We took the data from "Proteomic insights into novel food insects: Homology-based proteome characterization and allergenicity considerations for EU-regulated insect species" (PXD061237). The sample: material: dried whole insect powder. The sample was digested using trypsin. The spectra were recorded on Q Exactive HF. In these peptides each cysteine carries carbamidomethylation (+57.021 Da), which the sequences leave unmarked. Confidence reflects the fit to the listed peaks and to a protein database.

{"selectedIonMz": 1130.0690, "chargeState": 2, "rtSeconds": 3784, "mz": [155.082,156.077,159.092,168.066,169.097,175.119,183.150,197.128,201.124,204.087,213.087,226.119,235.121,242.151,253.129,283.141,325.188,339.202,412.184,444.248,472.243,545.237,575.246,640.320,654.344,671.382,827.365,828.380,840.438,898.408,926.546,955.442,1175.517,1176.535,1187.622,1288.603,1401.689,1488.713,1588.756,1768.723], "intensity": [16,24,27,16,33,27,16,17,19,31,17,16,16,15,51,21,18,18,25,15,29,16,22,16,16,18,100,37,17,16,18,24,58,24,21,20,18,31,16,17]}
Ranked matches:
  GISDVWISLLGYGAPGQEYPH (50%)
  GISDVWISLIGYGAPGQEYPH (50%)
Mass alone cannot separate the I and L versions.
Assigned peaks for the leading candidate: 155.082 = internal PG; 156.077 = y1; 159.092 = W immonium; 169.097 = internal AP; 201.124 = internal IS; 226.119 = internal GAP; 235.121 = y2-H2O; 253.129 = y2; 283.141 = internal PGQ; 412.184 = internal PGQE; 444.248 = a5; 472.243 = b5; 545.237 = y4; 575.246 = internal PGQEY; 640.320 = b6-H2O; 827.365 = y7; 840.438 = b8-H2O; 898.408 = y8; 955.442 = y9; 1175.517 = y11; 1288.603 = y12; 1401.689 = y13; 1488.713 = y14